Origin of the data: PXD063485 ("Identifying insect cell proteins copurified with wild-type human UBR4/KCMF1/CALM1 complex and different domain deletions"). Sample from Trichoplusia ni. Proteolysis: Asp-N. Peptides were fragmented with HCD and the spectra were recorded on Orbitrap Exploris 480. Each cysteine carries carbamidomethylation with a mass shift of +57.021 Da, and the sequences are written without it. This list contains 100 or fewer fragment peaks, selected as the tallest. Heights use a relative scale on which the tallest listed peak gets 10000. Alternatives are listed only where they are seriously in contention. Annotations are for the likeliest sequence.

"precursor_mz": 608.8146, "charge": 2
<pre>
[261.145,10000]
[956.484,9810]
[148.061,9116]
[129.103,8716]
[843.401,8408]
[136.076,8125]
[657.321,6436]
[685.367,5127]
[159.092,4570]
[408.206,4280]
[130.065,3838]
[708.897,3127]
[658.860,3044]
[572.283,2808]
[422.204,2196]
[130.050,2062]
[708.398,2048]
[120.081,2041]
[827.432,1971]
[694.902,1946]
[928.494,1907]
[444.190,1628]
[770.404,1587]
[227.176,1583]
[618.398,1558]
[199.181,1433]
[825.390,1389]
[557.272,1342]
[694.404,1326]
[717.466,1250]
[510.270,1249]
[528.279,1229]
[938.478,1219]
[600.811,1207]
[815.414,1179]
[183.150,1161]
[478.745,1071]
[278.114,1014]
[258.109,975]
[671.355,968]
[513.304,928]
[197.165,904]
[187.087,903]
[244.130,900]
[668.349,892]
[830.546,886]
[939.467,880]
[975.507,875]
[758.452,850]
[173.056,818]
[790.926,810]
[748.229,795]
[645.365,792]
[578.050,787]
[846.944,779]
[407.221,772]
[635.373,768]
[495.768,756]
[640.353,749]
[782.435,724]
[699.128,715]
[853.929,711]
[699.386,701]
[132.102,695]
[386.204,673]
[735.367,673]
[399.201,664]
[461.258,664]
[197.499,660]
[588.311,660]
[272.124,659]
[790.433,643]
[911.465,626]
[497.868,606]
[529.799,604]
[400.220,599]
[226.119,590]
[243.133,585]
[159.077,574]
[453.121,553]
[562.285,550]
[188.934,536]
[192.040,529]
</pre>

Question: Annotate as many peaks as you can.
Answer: {"261.145": "y2", "956.484": "b8", "148.061": "y1", "843.401": "b7", "657.321": "b6", "159.092": "imm. W", "572.283": "int KQEW", "422.204": "b7++", "130.050": "y1-H2O", "928.494": "a8", "444.190": "int QEW", "227.176": "int LI", "199.181": "int LI-CO", "825.390": "b7-H2O", "557.272": "int QEWL", "510.270": "b5-H2O", "528.279": "b5", "938.478": "b8-H2O", "478.745": "b8++", "258.109": "int QE", "244.130": "a3", "939.467": "b8-NH3", "173.056": "b2", "386.204": "int KQE", "272.124": "b3", "400.220": "b4", "243.133": "y2-H2O"}

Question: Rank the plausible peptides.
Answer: DGVKQEWLIE 99%

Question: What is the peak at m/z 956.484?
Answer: m/z 956.484 is assigned as b8, that is, the first 8 residues (DGVKQEWL), charge 1+.

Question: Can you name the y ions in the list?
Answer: y1 and y2.

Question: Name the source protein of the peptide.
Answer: Cleavage and polyadenylation specificity factor subunit 5 (LOC113508922, A0A7E5X3X5), residues 133 to 142.